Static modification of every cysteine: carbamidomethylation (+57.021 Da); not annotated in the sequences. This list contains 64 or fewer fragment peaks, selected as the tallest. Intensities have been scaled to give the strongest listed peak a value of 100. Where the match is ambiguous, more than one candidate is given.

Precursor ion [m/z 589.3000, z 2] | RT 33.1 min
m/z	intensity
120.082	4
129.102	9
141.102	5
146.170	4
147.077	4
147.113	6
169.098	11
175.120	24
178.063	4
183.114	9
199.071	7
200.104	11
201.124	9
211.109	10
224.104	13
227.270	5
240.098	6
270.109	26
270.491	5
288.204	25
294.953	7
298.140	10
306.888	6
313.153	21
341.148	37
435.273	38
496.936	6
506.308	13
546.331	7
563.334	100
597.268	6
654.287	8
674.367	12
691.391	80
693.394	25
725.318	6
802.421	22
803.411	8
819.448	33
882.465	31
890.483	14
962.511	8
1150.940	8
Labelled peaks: immonium F 120.08 | y1 175.12 | b2-H2O 199.07 | AQ internal 200.10 | b3-H2O 270.11 | y2 288.20 | b4-H2O 341.15 | y3 435.27 | y4 506.31 | y5 563.33 | b6-H2O 597.27 | b7-H2O 654.29 | y6-NH3 674.37 | y6 691.39 | b8-H2O 725.32 | y7-NH3 802.42 | y7 819.45 | y8 890.48
ID: Q[Deamidated]SAAQQGAFLR
Assignment confidence: strong, 90%
PTMs: deamidation on Q1
Elemental formula: C50H80N16O17
Precursor error: -2.8 ppm
Intensity explained: 66%
Bond coverage: 8 of 10
Organism: Homo sapiens
Neutral mass: 1176.585 Da
Order not shown by the fragments: Q1-A3

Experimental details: The specimen is from Homo sapiens. The digesting enzyme was trypsin. MS/MS fragmentation: HCD.